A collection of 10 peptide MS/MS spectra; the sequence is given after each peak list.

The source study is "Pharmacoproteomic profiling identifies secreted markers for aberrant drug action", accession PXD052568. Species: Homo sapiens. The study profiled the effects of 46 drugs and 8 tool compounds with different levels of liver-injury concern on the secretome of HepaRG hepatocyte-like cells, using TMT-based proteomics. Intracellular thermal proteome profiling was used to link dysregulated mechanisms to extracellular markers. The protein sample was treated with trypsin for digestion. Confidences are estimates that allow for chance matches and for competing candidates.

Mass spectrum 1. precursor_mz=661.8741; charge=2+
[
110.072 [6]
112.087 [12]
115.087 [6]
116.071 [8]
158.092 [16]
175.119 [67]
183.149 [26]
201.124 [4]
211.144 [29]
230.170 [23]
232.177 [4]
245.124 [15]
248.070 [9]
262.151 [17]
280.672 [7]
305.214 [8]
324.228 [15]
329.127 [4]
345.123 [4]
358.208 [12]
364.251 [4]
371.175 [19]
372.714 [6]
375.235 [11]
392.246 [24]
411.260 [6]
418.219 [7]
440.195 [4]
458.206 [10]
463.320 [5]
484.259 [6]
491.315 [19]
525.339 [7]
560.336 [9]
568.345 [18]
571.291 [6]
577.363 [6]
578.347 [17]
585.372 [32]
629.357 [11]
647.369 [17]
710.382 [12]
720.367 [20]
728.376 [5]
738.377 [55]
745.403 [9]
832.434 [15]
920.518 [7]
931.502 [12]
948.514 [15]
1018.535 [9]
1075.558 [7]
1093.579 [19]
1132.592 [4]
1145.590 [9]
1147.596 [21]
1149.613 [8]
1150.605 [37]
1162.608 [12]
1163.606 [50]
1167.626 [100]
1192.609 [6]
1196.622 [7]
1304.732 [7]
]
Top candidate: [+304.2071]-SVSC[+57.0215]PLLSR
Probability: 0.99
Competing matches: none
Chemical formula: C50[13C]7H100N14[15N]2O17S | Organism: Homo sapiens | Measured neutral mass: 1321.734 Da | Stretches of unproven order: P5-L6
Peak assignments:
mz,ion
175.119,y(1)
738.377,b(4)
585.372,y(5)
211.144,int. PL
183.149,int. PL-CO
392.246,b(1)
720.367,b(4)-H2O
371.175,int. C[+57.0215]PL
491.315,b(2)
568.345,y(5)-NH3
262.151,y(2)
578.347,b(3)
158.092,y(1)-NH3
948.514,b(6)
324.228,int. PLL
832.434,y(7)
245.124,y(2)-NH3
358.208,y(3)-NH3
710.382,a(4)
931.502,y(8)
112.087,imm. R-NH3
375.235,y(3)
458.206,int. SC[+57.0215]PL
745.403,y(6)
560.336,b(3)-H2O
248.070,int. SC[+57.0215]
305.214,cleaved tag
920.518,a(6)
484.259,int. C[+57.0215]PLL
411.260,int. PLLS
728.376,y(6)-NH3
463.320,a(2)
201.124,int. LS
364.251,a(1)
345.123,int. SC[+57.0215]P

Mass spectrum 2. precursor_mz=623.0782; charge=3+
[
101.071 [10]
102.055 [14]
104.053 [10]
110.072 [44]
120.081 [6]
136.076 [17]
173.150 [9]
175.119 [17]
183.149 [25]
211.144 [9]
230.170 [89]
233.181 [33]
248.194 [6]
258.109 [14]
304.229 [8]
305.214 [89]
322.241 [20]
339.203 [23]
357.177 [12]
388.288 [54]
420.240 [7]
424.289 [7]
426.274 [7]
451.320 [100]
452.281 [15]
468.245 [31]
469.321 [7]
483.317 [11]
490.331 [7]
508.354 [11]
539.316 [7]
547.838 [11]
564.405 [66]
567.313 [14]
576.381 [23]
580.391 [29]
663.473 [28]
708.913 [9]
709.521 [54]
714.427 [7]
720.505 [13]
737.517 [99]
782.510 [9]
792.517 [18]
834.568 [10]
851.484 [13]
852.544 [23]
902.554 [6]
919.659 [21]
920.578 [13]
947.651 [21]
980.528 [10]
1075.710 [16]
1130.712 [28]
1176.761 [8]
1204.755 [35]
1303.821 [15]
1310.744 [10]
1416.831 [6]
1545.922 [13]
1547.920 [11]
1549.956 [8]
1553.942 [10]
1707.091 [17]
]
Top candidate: [+304.2071]-K[+304.2071]PIQEVLK[+304.2071]
Probability: 0.99
Competing matches: none
Chemical formula: C68[13C]21H154N14[15N]6O21 | Measured neutral mass: 1866.213 Da | Stretches of unproven order: none
Peak assignments:
mz,ion
451.320,y(1)
737.517,b(1)
305.214,cleaved tag
564.405,y(2)
709.521,a(1)
1204.755,b(5)
468.245,int. PIQE
663.473,y(3)
1130.712,y(7)
339.203,int. PIQ
919.659,a(3)
947.651,b(3)
792.517,y(4)
1075.710,b(4)
452.281,y(5)-NH3 2+
1303.821,b(6)
567.313,int. PIQEV
102.055,imm. E
920.578,y(5)
357.177,int. QEV
101.071,imm. Q
834.568,b(2)
1176.761,a(5)

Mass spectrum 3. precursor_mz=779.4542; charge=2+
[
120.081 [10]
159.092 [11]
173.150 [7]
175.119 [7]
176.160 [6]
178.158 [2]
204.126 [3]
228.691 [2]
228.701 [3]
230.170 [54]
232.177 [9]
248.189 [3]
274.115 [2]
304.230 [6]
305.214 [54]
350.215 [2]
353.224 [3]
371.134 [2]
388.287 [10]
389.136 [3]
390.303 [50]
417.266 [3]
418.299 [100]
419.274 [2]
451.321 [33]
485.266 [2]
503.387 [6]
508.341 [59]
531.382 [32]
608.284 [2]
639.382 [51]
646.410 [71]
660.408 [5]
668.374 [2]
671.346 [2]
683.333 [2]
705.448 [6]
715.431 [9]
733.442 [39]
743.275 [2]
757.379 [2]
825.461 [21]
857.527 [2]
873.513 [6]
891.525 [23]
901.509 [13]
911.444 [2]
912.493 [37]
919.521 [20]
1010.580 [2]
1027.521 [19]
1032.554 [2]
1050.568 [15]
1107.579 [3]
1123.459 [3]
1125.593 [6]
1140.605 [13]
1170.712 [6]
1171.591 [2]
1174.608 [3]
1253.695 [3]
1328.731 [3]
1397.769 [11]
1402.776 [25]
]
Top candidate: [+304.2071]-LIDSWMGK[+304.2071]
Probability: 0.99
Competing matches: none
Chemical formula: C59[13C]14H118N12[15N]4O18S | Organism: Homo sapiens | Measured neutral mass: 1556.894 Da | Stretches of unproven order: none
Peak assignments:
mz,ion
418.299,b(1)
646.410,b(3)
508.341,y(2)
305.214,cleaved tag
639.382,y(3)
390.303,a(1)
733.442,b(4)
912.493,y(5)
451.321,y(1)
531.382,b(2)
891.525,a(5)
825.461,y(4)
919.521,b(5)
1027.521,y(6)
1050.568,b(6)
901.509,b(5)-H2O
1140.605,y(7)
159.092,imm. W
715.431,b(4)-H2O
705.448,a(4)
503.387,a(2)
1107.579,b(7)
1032.554,b(6)-H2O

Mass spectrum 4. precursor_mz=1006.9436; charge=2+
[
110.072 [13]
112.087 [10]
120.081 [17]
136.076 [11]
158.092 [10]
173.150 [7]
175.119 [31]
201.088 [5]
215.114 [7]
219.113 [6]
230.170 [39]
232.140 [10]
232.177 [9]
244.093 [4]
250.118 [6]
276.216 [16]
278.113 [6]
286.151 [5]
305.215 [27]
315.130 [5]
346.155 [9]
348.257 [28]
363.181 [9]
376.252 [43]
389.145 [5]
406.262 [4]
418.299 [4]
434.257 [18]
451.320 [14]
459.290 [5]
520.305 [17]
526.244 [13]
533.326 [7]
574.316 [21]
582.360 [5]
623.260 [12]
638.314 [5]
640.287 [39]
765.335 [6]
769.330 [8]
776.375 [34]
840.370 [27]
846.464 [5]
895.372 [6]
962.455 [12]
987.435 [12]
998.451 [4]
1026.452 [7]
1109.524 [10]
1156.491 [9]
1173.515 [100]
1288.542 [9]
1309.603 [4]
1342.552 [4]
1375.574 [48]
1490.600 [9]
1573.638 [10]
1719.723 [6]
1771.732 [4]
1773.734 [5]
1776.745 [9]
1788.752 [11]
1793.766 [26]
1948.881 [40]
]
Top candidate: [+304.2071]-AM[+15.9949]DSDWFAENYMGR
Probability: 0.99
Competing matches: none
Chemical formula: C81[13C]7H126N20[15N]2O28S2 | Organism: Homo sapiens | Measured neutral mass: 2011.873 Da | Stretches of unproven order: none
Peak assignments:
mz,ion
1173.515,b(7)
1375.574,y(11)
376.252,b(1)
640.287,y(5)
776.375,b(5)-CH4SO
175.119,y(1)
348.257,a(1)
840.370,b(5)
305.215,cleaved tag
574.316,b(3)-CH4SO
120.081,imm. F
526.244,y(4)
623.260,y(5)-NH3
962.455,b(6)-CH4SO
987.435,y(8)
136.076,imm. Y
158.092,y(1)-NH3
1573.638,y(13)-CH4SO
1109.524,b(7)-CH4SO
112.087,imm. R-NH3
232.140,y(2)
363.181,y(3)
1288.542,y(10)
1490.600,y(12)
346.155,y(3)-NH3
1156.491,y(9)-NH3
769.330,y(6)
215.114,y(2)-NH3
1026.452,b(6)
278.113,int. NY
219.113,int. FA
250.118,int. NY-CO
638.314,b(3)
459.290,b(2)-CH4SO
389.145,int. SDW
315.130,int. AEN
201.088,int. AE
1309.603,b(9)-CH4SO
244.093,int. EN
998.451,a(6)

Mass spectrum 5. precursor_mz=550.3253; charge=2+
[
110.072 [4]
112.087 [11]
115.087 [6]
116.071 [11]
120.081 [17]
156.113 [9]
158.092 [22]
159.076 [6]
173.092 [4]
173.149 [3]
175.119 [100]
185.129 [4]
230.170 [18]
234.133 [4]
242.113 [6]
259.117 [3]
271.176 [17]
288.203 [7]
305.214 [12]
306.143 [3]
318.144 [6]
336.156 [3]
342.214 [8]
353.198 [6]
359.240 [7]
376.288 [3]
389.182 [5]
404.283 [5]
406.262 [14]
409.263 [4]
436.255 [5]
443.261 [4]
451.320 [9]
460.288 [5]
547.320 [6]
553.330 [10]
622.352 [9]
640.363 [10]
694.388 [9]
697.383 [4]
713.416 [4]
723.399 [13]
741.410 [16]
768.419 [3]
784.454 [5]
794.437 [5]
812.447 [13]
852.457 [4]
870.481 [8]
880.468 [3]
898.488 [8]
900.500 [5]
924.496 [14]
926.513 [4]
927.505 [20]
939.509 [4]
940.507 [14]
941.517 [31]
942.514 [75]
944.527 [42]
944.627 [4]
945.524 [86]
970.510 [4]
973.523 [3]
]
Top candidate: [+304.2071]-TFSTALR
Probability: 0.99
Competing matches: none
Chemical formula: C43[13C]7H83N11[15N]2O14 | Organism: Homo sapiens | Measured neutral mass: 1098.636 Da | Stretches of unproven order: none
Peak assignments:
mz,ion
175.119,y(1)
158.092,y(1)-NH3
120.081,imm. F
271.176,y(2)-NH3
741.410,b(4)
406.262,b(1)
723.399,b(4)-H2O
812.447,b(5)
305.214,cleaved tag
112.087,imm. R-NH3
640.363,b(3)
553.330,b(2)
694.388,y(6)
622.352,b(3)-H2O
342.214,y(3)-NH3
359.240,y(3)
288.203,y(2)
547.320,y(5)
318.144,int. FST-H2O
794.437,b(5)-H2O
460.288,y(4)
784.454,a(5)
713.416,a(4)
443.261,y(4)-NH3
336.156,int. FST

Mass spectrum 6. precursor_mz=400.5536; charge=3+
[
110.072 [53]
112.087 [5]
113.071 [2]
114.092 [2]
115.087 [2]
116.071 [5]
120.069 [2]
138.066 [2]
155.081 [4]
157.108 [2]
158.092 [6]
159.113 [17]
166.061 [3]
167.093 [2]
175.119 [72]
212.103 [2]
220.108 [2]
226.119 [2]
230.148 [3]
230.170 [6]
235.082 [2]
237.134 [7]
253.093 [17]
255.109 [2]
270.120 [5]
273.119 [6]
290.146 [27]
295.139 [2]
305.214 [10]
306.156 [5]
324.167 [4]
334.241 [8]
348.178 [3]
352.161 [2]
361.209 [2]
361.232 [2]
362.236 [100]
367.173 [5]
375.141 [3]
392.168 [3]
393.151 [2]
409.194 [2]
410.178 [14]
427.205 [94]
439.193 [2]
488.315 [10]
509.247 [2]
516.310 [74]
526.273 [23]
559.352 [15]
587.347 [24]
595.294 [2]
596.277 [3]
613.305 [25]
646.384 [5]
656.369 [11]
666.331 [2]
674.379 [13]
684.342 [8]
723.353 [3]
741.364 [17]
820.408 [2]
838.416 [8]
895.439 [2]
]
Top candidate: [+304.2071]-GPGASVHDR
Probability: 0.99
Competing matches: none
Chemical formula: C44[13C]7H83N15[15N]2O16 | Organism: Homo sapiens | Measured neutral mass: 1198.639 Da | Stretches of unproven order: none
Peak assignments:
mz,ion
362.236,b(1)
427.205,y(3)
516.310,b(3)
175.119,y(1)
110.072,imm. H
290.146,y(2)
613.305,y(5)
587.347,b(4)
526.273,y(4)
741.364,y(7)
253.093,int. HD
559.352,a(4)
410.178,y(3)-NH3
674.379,b(5)
656.369,b(5)-H2O
488.315,a(3)
305.214,cleaved tag
334.241,a(1)
684.342,y(6)
838.416,y(8)
237.134,int. VH
158.092,y(1)-NH3
273.119,y(2)-NH3
646.384,a(5)
306.156,int. SVH-H2O
112.087,imm. R-NH3
324.167,int. SVH
155.081,int. PG
723.353,y(7)-H2O
596.277,y(5)-NH3
509.247,y(4)-NH3
595.294,y(5)-H2O
439.193,int. SVHD
409.194,y(3)-H2O
352.161,int. VHD
157.108,y(1)-H2O
226.119,int. PGA
820.408,y(8)-H2O
666.331,y(6)-H2O

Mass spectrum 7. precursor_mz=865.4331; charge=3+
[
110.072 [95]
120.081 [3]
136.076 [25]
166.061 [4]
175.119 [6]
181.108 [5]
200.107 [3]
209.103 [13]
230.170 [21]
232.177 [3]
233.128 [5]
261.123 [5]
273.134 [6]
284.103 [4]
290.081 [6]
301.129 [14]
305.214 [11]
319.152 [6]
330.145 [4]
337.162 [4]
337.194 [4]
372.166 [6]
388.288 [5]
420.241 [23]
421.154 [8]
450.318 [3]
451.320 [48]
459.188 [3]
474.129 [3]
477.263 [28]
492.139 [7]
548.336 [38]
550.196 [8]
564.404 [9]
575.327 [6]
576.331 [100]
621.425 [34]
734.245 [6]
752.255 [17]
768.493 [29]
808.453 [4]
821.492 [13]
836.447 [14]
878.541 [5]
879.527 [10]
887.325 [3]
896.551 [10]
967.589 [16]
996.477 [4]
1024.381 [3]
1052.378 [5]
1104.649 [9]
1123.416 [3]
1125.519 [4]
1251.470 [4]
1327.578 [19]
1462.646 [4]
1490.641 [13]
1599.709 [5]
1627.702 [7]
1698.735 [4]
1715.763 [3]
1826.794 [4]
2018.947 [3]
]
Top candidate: [+304.2071]-DGVPYC[+57.0215]ESDYHAQFGIK[+304.2071]
Probability: 0.99
Competing matches: none
Chemical formula: C104[13C]14H174N24[15N]4O35S | Organism: Homo sapiens | Measured neutral mass: 2593.277 Da | Stretches of unproven order: P4-Y5, S8-D9
Peak assignments:
mz,ion
576.331,b(3)
110.072,imm. H
451.320,y(1)
548.336,a(3)
621.425,y(3)
768.493,y(4)
477.263,b(2)
136.076,imm. Y
420.241,b(1)
1327.578,b(9)
752.255,int. PYC[+57.0215]ESD
967.589,y(6)
301.129,int. YH
836.447,b(5)
209.103,int. HA
1490.641,b(10)
305.214,cleaved tag
879.527,y(5)-NH3
896.551,y(5)
564.404,y(2)
1104.649,y(7)
421.154,int. PYC[+57.0215]
550.196,int. PYC[+57.0215]E
1627.702,b(11)
492.139,int. C[+57.0215]ESD
290.081,int. C[+57.0215]E
372.166,int. YHA
273.134,int. YH-CO
1599.709,a(11)
261.123,int. PY
181.108,int. HA-CO
233.128,int. PY-CO
1125.519,b(7)
337.162,int. HAQ
1698.735,b(12)
996.477,b(6)
1826.794,b(13)
808.453,a(5)
1462.646,a(10)
120.081,imm. F
2018.947,y(14)

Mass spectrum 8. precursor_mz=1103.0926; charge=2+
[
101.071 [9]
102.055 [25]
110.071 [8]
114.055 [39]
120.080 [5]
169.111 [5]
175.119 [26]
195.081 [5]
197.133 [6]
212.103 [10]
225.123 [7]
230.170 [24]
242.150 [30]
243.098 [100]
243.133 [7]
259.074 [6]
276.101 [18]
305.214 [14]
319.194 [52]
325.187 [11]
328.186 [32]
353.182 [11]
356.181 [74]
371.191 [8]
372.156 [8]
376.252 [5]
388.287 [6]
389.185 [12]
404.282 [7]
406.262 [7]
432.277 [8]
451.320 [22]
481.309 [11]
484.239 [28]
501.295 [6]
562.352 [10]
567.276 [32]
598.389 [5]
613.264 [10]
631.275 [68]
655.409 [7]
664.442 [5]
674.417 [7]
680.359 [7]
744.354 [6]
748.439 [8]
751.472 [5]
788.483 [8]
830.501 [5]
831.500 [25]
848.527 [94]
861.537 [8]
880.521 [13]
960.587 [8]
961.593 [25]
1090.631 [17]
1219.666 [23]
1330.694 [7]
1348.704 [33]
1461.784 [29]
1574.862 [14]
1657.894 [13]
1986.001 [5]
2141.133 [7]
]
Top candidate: [+42.0106]-AELQM[+15.9949]LLEEEIPSGK[+304.2071]R
Probability: 0.99
Competing matches: none
Chemical formula: C89[13C]7H162N22[15N]2O32S | Organism: Homo sapiens | Measured neutral mass: 2204.171 Da | Stretches of unproven order: L7-I11, G14-K15
Peak assignments:
mz,ion
243.098,b(2)
848.527,y(5)
356.181,b(3)
631.275,b(5)
114.055,b(1)
567.276,b(5)-CH4SO
328.186,a(3)
242.150,int. LQ
484.239,b(4)
175.119,y(1)
102.055,imm. E
831.500,y(5)-NH3
276.101,int. QM[+15.9949]
305.214,cleaved tag
389.185,int. LQM[+15.9949]
353.182,int. ELQ-H2O
613.264,b(5)-H2O
101.071,imm. Q
371.191,int. ELQ
225.123,int. EL-H2O
243.133,int. EL
674.417,int. PSGK[+304.2071]
680.359,b(6)-CH4SO
744.354,b(6)
664.442,y(3)
751.472,y(4)

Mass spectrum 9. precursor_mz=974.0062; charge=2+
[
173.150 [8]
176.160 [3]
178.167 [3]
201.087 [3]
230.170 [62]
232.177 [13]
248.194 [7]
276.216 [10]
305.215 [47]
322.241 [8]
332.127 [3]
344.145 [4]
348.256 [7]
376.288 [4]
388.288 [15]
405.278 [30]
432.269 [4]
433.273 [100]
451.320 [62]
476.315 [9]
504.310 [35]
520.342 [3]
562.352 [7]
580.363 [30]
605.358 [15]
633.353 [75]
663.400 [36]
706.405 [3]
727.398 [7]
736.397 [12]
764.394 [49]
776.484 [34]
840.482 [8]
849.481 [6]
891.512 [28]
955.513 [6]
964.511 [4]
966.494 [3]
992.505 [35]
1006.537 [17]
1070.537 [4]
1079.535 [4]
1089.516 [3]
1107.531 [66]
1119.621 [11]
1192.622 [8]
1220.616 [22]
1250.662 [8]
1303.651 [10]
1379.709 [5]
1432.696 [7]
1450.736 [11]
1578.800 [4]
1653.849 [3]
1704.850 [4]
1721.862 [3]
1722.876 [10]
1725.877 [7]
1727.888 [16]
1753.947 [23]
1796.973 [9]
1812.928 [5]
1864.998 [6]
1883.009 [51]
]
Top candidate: [+304.2071]-QAEMLDDLM[+15.9949]EK[+304.2071]
Probability: 0.99
Competing matches: none
Chemical formula: C70[13C]14H141N15[15N]4O28S2 | Organism: Homo sapiens | Measured neutral mass: 1945.998 Da | Stretches of unproven order: none
Peak assignments:
mz,ion
433.273,b(1)
633.353,b(3)
1107.531,b(7)
451.320,y(1)
764.394,b(4)
305.215,cleaved tag
663.400,y(3)-CH4SO
504.310,b(2)
992.505,b(6)
776.484,y(4)-CH4SO
580.363,y(2)
405.278,a(1)
891.512,y(5)-CH4SO
1220.616,b(8)
1006.537,y(6)-CH4SO
605.358,a(3)
736.397,a(4)
1119.621,y(7)-CH4SO
1450.736,y(10)-CH4SO
1303.651,b(9)-CH4SO
476.315,a(2)
1192.622,a(8)
840.482,y(4)
1250.662,y(8)-CH4SO
727.398,y(3)
562.352,y(2)-H2O
1432.696,b(10)-CH4SO
955.513,y(5)
1379.709,y(9)-CH4SO
344.145,int. LDD
1079.535,a(7)
1070.537,y(6)
964.511,a(6)
332.127,int. AEM
201.087,int. AE
1089.516,b(7)-H2O

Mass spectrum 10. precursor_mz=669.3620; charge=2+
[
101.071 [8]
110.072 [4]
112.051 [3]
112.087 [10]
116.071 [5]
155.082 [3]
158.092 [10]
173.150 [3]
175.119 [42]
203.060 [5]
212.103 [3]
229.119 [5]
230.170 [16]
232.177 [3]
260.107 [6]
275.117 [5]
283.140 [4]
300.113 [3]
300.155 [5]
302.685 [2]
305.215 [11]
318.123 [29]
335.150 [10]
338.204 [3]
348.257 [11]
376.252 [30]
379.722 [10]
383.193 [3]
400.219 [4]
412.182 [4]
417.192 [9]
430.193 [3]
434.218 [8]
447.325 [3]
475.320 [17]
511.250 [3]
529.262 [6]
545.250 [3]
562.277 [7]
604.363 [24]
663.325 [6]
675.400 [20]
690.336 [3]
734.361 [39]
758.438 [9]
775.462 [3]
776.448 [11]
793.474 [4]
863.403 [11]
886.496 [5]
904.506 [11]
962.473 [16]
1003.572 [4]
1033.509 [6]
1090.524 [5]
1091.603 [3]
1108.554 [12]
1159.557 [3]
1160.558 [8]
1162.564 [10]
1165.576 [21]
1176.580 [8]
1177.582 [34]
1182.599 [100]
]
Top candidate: [+304.2071]-AVEATQVC[+57.0215]R
Probability: 0.99
Competing matches: none
Chemical formula: C49[13C]7H97N15[15N]2O18S | Organism: Homo sapiens | Measured neutral mass: 1336.709 Da | Stretches of unproven order: none
Peak assignments:
mz,ion
175.119,y(1)
734.361,y(6)
376.252,b(1)
318.123,y(2)-NH3
604.363,b(3)
675.400,b(4)
475.320,b(2)
962.473,y(8)
348.257,a(1)
904.506,b(6)
776.448,b(5)
305.215,cleaved tag
863.403,y(7)
335.150,y(2)
158.092,y(1)-NH3
112.087,imm. R-NH3
417.192,y(3)-NH3
758.438,b(5)-H2O
101.071,imm. Q
434.218,y(3)
562.277,y(4)
663.325,y(5)
260.107,int. VC[+57.0215]
229.119,int. VE
886.496,b(6)-H2O
300.155,int. VEA
400.219,int. ATQV
1003.572,b(7)
447.325,a(2)
545.250,y(4)-NH3
430.193,int. EATQ